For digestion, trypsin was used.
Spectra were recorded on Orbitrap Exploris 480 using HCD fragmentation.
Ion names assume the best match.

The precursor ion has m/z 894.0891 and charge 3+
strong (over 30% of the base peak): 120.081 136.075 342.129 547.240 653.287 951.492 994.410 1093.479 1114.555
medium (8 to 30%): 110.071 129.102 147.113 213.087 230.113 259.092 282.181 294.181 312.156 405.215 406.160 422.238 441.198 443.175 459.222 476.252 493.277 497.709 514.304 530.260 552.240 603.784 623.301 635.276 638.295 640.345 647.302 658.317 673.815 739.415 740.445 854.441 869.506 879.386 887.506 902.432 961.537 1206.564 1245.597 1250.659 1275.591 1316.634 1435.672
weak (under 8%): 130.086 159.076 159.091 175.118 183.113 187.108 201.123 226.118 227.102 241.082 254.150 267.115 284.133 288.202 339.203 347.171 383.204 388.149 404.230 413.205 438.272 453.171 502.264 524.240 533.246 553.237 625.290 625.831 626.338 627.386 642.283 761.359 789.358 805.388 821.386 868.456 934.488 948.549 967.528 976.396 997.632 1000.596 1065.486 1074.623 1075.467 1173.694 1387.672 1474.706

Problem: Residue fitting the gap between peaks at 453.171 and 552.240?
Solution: Observed 99.069, residue mass 99.068, matched to valine (V).

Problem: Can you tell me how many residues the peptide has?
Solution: 24 residues.

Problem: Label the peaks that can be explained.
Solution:
147.113 y1 +K
294.181 y2 +F
422.238 y3 +Q
493.277 y4 +A
640.345 y5 +F
739.415 y6 +V
854.441 y7 +D
951.492 y8 +P
476.252 y8++
1114.555 y9 +Y
1245.597 y10 +M
623.301 y10++
1316.634 y11 +A
1387.672 y12 +A
1474.706 y13 +S
453.171 b4
552.240 b5 +V
653.287 b6 +T
879.386 b8 +PE
994.410 b9 +D
497.709 b9++
1093.479 b10 +V
547.240 b10++
1206.564 b11 +L
603.784 b11++
647.302 b12++ +S
1435.672 b14 +AA
129.102 y1-H2O
130.086 y1-NH3
404.230 y3-H2O
405.215 y3-NH3
635.276 b6-H2O
976.396 b9-H2O
1075.467 b10-H2O
1275.591 b12-H2O
638.295 b12-H2O++
673.815 b13-H2O++
625.290 a6
1065.486 a10
159.076 SA internal
183.113 VT-H2O internal
201.123 VT internal
213.087 PD internal
227.102 PE internal
230.113 SAA internal
241.082 EE-H2O internal
259.092 EE internal
312.156 PDV internal
342.129 PED internal
347.171 FAQ internal
441.198 PEDV internal
443.175 TPED internal
459.222 PDVF internal
530.260 PDVFA internal
658.317 PDVFAQ internal
110.071 Imm-H
120.081 Imm-F
136.075 Imm-Y

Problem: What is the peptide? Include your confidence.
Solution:
* HGEEVTPEDVLSAAMYPDVFAQFK, 99%

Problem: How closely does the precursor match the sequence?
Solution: From the calculated m/z, 894.0915, an error of -2.7 ppm follows.